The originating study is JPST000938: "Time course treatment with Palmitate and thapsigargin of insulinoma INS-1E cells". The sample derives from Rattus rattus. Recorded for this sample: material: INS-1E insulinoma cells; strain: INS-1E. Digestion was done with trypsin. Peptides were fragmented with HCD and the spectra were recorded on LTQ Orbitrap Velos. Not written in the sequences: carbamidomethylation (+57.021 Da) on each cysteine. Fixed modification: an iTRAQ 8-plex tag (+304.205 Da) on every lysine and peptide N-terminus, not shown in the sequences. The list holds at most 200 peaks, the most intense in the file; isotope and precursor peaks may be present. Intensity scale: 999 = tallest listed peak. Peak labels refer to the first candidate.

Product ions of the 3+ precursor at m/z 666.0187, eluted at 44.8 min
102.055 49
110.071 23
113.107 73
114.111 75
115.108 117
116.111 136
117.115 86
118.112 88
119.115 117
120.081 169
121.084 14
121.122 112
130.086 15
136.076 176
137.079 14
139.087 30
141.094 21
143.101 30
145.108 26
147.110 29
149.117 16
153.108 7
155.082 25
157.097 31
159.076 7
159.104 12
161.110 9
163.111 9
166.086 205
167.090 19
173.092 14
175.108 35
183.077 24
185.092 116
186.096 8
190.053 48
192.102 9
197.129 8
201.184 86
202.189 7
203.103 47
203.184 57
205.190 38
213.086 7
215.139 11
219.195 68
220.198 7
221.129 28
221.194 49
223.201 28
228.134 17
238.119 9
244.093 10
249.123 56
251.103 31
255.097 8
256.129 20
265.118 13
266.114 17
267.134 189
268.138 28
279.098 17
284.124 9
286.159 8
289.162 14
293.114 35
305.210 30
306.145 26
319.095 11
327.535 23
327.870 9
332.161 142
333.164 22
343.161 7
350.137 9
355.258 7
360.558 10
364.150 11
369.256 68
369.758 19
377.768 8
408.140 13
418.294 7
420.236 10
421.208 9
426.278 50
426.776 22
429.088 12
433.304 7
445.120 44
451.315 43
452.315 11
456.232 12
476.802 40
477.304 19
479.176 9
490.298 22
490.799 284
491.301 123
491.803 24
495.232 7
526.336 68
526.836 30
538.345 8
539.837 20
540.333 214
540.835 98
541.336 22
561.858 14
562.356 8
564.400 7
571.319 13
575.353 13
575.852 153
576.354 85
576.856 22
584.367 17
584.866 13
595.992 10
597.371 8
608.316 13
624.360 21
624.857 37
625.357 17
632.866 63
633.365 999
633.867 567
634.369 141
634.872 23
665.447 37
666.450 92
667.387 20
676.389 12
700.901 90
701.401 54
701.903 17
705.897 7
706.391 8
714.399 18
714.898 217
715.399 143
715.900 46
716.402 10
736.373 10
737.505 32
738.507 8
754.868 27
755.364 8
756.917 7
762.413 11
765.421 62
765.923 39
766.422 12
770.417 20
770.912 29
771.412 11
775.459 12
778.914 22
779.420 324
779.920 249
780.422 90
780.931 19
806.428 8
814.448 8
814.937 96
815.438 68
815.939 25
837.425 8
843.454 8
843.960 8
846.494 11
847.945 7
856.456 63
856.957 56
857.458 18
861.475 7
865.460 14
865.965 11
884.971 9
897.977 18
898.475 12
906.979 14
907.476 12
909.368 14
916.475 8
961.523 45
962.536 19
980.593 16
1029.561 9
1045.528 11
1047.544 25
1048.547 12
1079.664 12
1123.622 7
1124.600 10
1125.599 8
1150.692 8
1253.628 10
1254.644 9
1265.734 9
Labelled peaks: 102.06 [imm(E)], 113.11 [reporter], 114.11 [reporter], 115.11 [reporter], 116.11 [reporter], 117.12 [reporter], 118.11 [reporter], 119.12 [reporter], 121.12 [reporter], 136.08 [imm(Y)], 137.08 [imm(Y) isotope], 155.08 [AT-H2O internal], 166.09 [y1], 167.09 [y1 isotope], 173.09 [AT internal], 175.11 [TT-CO internal], 185.09 [TT-H2O internal], 186.10 [TT-H2O internal isotope], 203.10 [TT internal], 244.09 [NE internal], 249.12 [y2-H2O], 251.10 [DY-CO internal], 265.12 [YE-CO internal], 267.13 [y2], 268.14 [y2 isotope], 279.10 [DY internal], 293.11 [YE internal], 305.21 [tag ion], 343.16 [NEV internal], 350.14 [ADY internal], 364.15 [YEA internal], 369.26 [b1^2+], 369.76 [b1^2+ isotope], 408.14 [DYE internal], 421.21 [y4-H2O], 426.28 [b2^2+], 426.78 [b2^2+ isotope], 479.18 [ADYE internal], 490.80 [b3^2+], 491.30 [b3^2+ isotope], 491.80 [b3^2+ 2nd isotope], 540.33 [b4^2+], 540.84 [b4^2+ isotope], 541.34 [b4^2+ 2nd isotope], 575.85 [b5^2+], 576.35 [b5^2+ isotope], 576.86 [b5^2+ 2nd isotope], 624.36 [b6-H2O^2+], 624.86 [b6-NH3^2+], 625.36 [b6-NH3^2+ isotope], 633.37 [b6^2+], 633.87 [b6^2+ isotope], 634.37 [b6^2+ 2nd isotope], 634.87 [b6^2+ 3rd isotope], 705.90 [b7-H2O^2+], 706.39 [b7-NH3^2+], 714.90 [b7^2+], 715.40 [b7^2+ isotope], 715.90 [b7^2+ 2nd isotope], 716.40 [b7^2+ 3rd isotope], 737.51 [b1], 738.51 [b1 isotope], 770.42 [b8-H2O^2+], 770.91 [b8-NH3^2+], 771.41 [b8-NH3^2+ isotope], 779.42 [b8^2+], 779.92 [b8^2+ isotope], 780.42 [b8^2+ 2nd isotope], 780.93 [b8^2+ 3rd isotope], 806.43 [b9-NH3^2+], 814.94 [b9^2+], 815.44 [b9^2+ isotope], 815.94 [b9^2+ 2nd isotope], 856.46 [b10-H2O^2+], 856.96 [b10-H2O^2+ isotope], 857.46 [b10-H2O^2+ 2nd isotope], 865.46 [b10^2+], 865.97 [b10^2+ isotope], 906.98 [b11-H2O^2+], 907.48 [b11-H2O^2+ isotope], 980.59 [b3], 1079.66 [b4], 1150.69 [b5], 1265.73 [b6]
Shortlist:
1. KNEVADYEATTF [confident, 99%]
Theoretical neutral mass: 1995.0410 Da
Intensity explained: 71%
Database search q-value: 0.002
Protein: Translocon-associated protein subunit gamma (Ssr3, Q08013)
Observed mass: 1995.034 Da